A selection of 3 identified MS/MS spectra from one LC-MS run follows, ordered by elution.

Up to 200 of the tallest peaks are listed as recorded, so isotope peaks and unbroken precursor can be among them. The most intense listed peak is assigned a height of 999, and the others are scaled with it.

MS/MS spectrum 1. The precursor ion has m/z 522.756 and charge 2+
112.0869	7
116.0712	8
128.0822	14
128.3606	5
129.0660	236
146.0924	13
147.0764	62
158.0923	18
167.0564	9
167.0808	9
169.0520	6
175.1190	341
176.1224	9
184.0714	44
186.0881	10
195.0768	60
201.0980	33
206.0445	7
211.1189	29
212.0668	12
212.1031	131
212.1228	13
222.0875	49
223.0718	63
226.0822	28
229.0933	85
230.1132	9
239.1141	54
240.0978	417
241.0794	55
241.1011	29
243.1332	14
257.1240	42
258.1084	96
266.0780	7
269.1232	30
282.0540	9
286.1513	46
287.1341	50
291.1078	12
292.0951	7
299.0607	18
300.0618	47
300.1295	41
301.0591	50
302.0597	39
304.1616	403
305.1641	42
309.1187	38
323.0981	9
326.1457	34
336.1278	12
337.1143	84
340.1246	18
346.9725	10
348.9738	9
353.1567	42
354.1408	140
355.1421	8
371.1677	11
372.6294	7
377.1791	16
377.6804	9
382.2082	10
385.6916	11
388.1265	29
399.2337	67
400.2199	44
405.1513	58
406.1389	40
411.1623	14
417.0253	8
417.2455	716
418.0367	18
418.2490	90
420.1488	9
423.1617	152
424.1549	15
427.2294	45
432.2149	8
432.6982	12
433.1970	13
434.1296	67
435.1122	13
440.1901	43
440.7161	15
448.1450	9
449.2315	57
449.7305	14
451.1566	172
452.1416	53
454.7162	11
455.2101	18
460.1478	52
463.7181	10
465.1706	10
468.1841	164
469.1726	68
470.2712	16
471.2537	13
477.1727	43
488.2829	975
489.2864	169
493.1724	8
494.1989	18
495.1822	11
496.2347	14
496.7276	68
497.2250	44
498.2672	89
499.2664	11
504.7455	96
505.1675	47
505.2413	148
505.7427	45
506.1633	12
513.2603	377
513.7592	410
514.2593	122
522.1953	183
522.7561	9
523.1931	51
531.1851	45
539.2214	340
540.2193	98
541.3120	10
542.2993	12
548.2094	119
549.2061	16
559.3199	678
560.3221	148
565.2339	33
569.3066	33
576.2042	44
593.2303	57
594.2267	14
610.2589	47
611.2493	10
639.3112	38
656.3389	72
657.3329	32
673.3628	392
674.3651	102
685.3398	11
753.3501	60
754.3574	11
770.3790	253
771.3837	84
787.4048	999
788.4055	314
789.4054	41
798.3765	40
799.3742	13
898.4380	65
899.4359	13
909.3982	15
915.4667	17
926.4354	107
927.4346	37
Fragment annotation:
ion	m/z
y_7+	787.4048
y_4+	488.2829
y_3+	417.2455
y_5+	559.3199
b_2-H2O+	240.0978
y_2+	304.1616
y_6+	673.3628
y_1+	175.1190
b_5-H2O+	539.2214
y_7+ isotope	788.4055
y_7-NH3+	770.3790
y_4+ isotope	489.2864
b_4-H2O+	468.1841
y_5+ isotope	560.3221
b_3-H2O+	354.1408
y_6+ isotope	674.3651
b_2+	258.1084
y_3+ isotope	418.2490
internal NN	229.0933
y_7-NH3+ isotope	771.3837
y_6-NH3+	656.3389
b_4-NH3+	469.1726
y_3-H2O+	399.2337
y_8-NH3+	898.4380
y_8-H2O++	449.2315
b_2-NH3+	241.0794
y_2-NH3+	287.1341
b_6-H2O+	610.2589
y_2-H2O+	286.1513
y_3-NH3+	400.2199
y_2+ isotope	305.1641
internal NAA	257.1240
y_7+ 2nd isotope	789.4054
internal NNA	300.1295
internal NN-CO	201.0980
b_2-H2O+ isotope	241.1011
y_1-NH3+	158.0923
y_8+	915.4667
y_4-H2O+	470.2712
y_8-H2O++ isotope	449.7305
internal LE	243.1332
y_4-NH3+	471.2537
y_8-NH3+ isotope	899.4359
y_7-NH3++	385.6916
internal NNAA	371.1677
y_5-H2O+	541.3120
internal NA	186.0881
parent++	522.7561
y_1+ isotope	176.1224
a_2+	230.1132
b_3-H2O+ isotope	355.1421
imm. R-NH3	112.0869
ID: Q(+0.98)QNNAALER
Reliability: firm, 98%

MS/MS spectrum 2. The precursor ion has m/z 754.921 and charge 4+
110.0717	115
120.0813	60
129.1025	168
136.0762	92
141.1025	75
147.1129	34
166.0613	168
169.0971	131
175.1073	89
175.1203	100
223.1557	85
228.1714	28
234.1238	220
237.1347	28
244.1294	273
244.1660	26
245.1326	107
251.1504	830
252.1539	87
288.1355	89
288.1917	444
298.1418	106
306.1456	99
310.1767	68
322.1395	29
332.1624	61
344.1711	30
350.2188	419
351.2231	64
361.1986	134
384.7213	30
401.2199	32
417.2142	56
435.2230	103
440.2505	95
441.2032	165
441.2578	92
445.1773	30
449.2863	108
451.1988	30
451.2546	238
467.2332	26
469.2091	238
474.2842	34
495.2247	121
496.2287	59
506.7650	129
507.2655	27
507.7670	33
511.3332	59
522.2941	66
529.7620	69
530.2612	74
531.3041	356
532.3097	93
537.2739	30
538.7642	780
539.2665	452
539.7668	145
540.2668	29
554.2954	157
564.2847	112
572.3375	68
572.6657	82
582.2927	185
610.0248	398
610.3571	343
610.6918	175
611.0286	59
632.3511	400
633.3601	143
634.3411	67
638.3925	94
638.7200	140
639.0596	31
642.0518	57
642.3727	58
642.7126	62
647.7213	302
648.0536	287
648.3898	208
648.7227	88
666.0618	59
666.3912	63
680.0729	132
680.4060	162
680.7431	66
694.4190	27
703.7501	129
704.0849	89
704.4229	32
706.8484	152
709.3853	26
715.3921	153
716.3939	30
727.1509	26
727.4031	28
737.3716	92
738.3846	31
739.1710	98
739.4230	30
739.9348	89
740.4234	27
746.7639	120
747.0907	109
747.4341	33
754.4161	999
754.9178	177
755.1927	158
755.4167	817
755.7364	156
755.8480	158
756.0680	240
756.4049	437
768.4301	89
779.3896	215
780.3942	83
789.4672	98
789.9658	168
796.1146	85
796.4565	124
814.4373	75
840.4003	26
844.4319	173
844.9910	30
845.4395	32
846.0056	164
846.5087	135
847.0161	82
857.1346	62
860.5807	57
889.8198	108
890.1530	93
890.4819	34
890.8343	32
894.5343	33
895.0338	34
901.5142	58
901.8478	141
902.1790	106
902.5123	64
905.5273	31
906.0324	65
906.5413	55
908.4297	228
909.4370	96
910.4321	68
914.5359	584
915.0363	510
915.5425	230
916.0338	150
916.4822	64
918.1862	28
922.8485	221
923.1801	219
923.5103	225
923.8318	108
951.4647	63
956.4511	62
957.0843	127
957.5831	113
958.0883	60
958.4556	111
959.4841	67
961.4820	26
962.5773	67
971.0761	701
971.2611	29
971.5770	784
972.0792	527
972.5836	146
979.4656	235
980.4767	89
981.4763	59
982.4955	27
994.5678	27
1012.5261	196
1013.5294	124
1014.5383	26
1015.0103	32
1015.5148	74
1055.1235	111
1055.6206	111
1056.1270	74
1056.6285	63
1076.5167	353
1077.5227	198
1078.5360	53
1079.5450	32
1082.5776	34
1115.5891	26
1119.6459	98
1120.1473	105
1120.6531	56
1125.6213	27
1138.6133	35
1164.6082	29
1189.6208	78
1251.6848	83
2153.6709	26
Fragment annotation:
ion	m/z
b_2+	251.1504
b_16++ isotope	971.5770
y_9++	538.7642
b_16++	971.0761
b_15++	914.5359
b_16++ 2nd isotope	972.0792
b_15++ isotope	915.0363
y_9++ isotope	539.2665
b_3+	350.2188
y_5+	632.3511
b_15+++	610.0248
y_4+	531.3041
y_9+	1076.5167
b_15+++ isotope	610.3571
b_16+++	647.7213
b_16+++ isotope	648.0536
y_8+	979.4656
b_15++ 2nd isotope	915.5425
y_7+	908.4297
y_23+++ 2nd isotope	923.5103
y_23+++	922.8485
y_23+++ isotope	923.1801
y_6+	779.3896
b_16+++ 2nd isotope	648.3898
y_9+ isotope	1077.5227
y_9-CH4SO+	1012.5261
parent++++	754.9178
b_15+++ 2nd isotope	610.6918
y_7-CH4SO+	844.4319
b_17+++ isotope	680.4060
y_6-CH4SO+	715.3921
b_16++ 3rd isotope	972.5836
y_9++ 2nd isotope	539.7668
y_5+ isotope	633.3601
y_2+	361.1986
b_17+++	680.0729
internal PA	169.0971
y_9-CH4SO++	506.7650
b_18+++	703.7501
y_9-CH4SO+ isotope	1013.5294
b_19+++	746.7639
imm. H	110.0717
b_18++ isotope	1055.6206
b_18++	1055.1235
y_22+++	889.8198
b_4+	449.2863
internal PAE	298.1418
b_19++ isotope	1120.1473
y_1+	175.1203
b_19++	1119.6459
y_7+ isotope	909.4370
y_4+ isotope	532.3097
y_22+++ isotope	890.1530
imm. Y	136.0762
b_18+++ isotope	704.0849
y_8+ isotope	980.4767
b_16+++ 3rd isotope	648.7227
b_2+ isotope	252.1539
a_2+	223.1557
y_6+ isotope	780.3942
internal PA-CO	141.1025
y_9-H2O++ isotope	530.2612
b_18++ 2nd isotope	1056.1270
y_16++ isotope	1015.5148
y_9-H2O++	529.7620
b_17+++ 2nd isotope	680.7431
b_15-NH3++	906.0324
b_3+ isotope	351.2231
b_18++ 3rd isotope	1056.6285
b_15+++ 3rd isotope	611.0286
y_8+ 2nd isotope	981.4763
b_8+	860.5807
b_19++ 2nd isotope	1120.6531
b_15-NH3++ isotope	906.5413
y_3+	474.2842
y_22+++ 2nd isotope	890.4819
y_9-CH4SO++ 2nd isotope	507.7670
y_7-CH4SO+ isotope	845.4395
y_16++	1015.0103
b_18+++ 2nd isotope	704.4229
b_15-H2O++	905.5273
y_2-NH3+	344.1711
internal PAEM(+15.99)	445.1773
y_6-CH4SO+ isotope	716.3939
y_9++ 3rd isotope	540.2668
internal VK	228.1714
internal HV	237.1347
y_9-CH4SO++ isotope	507.2655
y_9-CH4SO+ 2nd isotope	1014.5383
ID: LHVVKIVAKKYRNYDIPAEM(+15.99)TGLWR
Reliability: firm, 99%

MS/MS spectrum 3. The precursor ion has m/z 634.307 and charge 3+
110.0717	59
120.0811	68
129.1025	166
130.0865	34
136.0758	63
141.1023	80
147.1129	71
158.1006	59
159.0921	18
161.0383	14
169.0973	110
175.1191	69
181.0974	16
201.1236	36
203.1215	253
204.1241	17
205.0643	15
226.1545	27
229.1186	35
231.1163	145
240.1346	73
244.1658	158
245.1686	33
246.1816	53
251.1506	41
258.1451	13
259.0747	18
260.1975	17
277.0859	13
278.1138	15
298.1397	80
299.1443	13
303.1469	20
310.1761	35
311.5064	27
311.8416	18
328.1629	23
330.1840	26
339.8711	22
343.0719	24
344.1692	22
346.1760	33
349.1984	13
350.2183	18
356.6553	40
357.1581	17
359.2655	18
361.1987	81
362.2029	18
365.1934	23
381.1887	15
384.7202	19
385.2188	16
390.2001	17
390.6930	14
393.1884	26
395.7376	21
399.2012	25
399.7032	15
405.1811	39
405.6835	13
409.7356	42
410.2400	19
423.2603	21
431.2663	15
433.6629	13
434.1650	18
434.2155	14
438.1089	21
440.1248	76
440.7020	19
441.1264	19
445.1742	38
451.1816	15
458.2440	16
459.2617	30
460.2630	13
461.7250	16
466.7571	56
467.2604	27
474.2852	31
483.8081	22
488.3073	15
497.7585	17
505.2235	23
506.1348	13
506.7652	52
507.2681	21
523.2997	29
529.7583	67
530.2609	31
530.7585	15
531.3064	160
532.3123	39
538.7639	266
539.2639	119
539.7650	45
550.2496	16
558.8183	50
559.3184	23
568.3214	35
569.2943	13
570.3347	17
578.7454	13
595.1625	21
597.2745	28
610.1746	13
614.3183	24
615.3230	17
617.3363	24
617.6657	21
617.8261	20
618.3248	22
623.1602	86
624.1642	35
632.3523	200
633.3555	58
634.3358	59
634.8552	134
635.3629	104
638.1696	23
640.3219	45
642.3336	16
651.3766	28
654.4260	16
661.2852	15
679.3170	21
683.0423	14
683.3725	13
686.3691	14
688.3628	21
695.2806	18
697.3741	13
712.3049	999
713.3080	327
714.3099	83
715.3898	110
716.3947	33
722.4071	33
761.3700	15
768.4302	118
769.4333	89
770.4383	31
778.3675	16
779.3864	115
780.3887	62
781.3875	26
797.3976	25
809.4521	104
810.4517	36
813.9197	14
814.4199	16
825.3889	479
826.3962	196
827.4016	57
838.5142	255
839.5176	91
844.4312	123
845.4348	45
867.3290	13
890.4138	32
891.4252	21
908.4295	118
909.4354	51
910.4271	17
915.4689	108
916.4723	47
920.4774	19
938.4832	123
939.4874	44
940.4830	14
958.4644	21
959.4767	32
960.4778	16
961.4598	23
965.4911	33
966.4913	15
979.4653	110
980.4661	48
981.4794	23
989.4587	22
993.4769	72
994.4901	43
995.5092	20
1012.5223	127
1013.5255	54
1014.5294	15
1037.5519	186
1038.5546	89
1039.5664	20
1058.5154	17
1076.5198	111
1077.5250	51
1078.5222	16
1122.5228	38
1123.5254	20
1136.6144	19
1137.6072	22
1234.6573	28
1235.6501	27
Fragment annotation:
ion	m/z
b_5+	712.3049
b_6+	825.3889
b_5+ isotope	713.3080
y_9++	538.7639
y_5+	632.3523
b_6+ isotope	826.3962
y_4+	531.3064
y_9-CH4SO+	1012.5223
y_7-CH4SO+	844.4312
y_9++ isotope	539.2639
y_7+	908.4295
y_6+	779.3864
y_9+	1076.5198
internal PA	169.0973
y_8+	979.4653
y_6-CH4SO+	715.3898
y_8-CH4SO+	915.4689
b_5+ 2nd isotope	714.3099
y_2+	361.1987
internal PA-CO	141.1023
internal PAE	298.1397
b_8+	993.4769
y_1+	175.1191
y_9-H2O++	529.7583
imm. Y	136.0758
y_6+ isotope	780.3887
y_5+ isotope	633.3555
b_6+ 2nd isotope	827.4016
y_9-CH4SO+ isotope	1013.5255
y_9-CH4SO++	506.7652
y_9+ isotope	1077.5250
y_7+ isotope	909.4354
y_8+ isotope	980.4661
y_8-CH4SO+ isotope	916.4723
y_9++ 2nd isotope	539.7650
y_7-CH4SO+ isotope	845.4348
b_5++	356.6553
y_4+ isotope	532.3123
b_9+	1122.5228
internal PAEM(+15.99)	445.1742
internal DI-CO	201.1236
internal DI	229.1186
y_6-CH4SO+ isotope	716.3947
y_7-H2O+	890.4138
y_3+	474.2852
y_9-H2O++ isotope	530.2609
b_4+	597.2745
y_6+ 2nd isotope	781.3875
a_6+	797.3976
y_8-H2O+	961.4598
y_2-NH3+	344.1692
y_9-CH4SO++ isotope	507.2681
y_7-H2O+ isotope	891.4252
b_2-NH3+	303.1469
b_9+ isotope	1123.5254
b_5-NH3+	695.2806
y_2+ isotope	362.2029
internal EM(+15.99)-H2O	259.0747
imm. W	159.0921
y_9-H2O+	1058.5154
y_6++	390.2001
b_5++ isotope	357.1581
b_7++	461.7250
y_9+ 2nd isotope	1078.5222
y_6-H2O+	761.3700
y_9-CH4SO+ 2nd isotope	1014.5294
y_6-H2O++	381.1887
y_9-H2O++ 2nd isotope	530.7585
internal NY	278.1138
b_3+	434.2155
internal EM(+15.99)	277.0859
internal PAE isotope	299.1443
ID: YRNYDIPAEM(+15.99)TGLWR
Reliability: firm, 99%

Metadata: In terms of species, the sample is from Homo sapiens. Digestion was done with trypsin. Dissociation method: HCD.